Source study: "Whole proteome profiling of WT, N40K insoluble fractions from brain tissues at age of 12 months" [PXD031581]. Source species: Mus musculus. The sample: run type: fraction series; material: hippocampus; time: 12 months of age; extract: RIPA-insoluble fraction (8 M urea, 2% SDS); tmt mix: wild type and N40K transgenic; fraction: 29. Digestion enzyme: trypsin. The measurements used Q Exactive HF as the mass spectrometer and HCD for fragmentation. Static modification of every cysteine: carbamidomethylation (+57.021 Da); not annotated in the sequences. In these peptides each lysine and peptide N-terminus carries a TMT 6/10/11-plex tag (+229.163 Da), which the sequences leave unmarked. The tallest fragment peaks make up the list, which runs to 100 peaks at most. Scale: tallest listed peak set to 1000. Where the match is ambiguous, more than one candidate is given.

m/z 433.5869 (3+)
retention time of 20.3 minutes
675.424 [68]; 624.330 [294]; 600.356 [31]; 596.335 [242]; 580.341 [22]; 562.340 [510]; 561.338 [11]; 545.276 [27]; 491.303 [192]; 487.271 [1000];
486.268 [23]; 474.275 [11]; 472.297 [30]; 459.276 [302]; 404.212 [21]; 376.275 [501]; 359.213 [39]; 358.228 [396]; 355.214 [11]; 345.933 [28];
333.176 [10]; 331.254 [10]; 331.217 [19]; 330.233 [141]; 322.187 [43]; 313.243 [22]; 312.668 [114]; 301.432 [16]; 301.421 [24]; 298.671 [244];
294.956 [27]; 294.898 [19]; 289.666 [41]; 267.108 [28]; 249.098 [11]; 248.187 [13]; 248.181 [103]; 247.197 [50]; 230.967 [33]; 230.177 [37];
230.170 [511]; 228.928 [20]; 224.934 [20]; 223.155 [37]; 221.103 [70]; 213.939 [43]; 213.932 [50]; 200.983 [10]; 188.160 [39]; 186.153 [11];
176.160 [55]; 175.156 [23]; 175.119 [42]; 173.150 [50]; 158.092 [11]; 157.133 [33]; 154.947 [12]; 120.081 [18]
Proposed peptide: QEHIADK - firm
Precursor mass error: -0.6 ppm | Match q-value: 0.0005 | Protein match: BCL11 transcription factor A (Bcl11a, Q9QYE3) | Residues: 124-130 | Neutral mass: 1297.739 Da
Ions assigned: {"b2": 487.27, "intact tag": 230.17, "y3": 562.34, "y1": 376.28, "b1": 358.23, "a2": 459.28, "b3": 624.33, "a3": 596.34, "y2": 491.30, "a1": 330.23, "b3++": 312.67, "y4": 675.42, "HIA internal": 322.19, "EH internal": 267.11, "y2-NH3": 474.28, "EH-H2O internal": 249.10}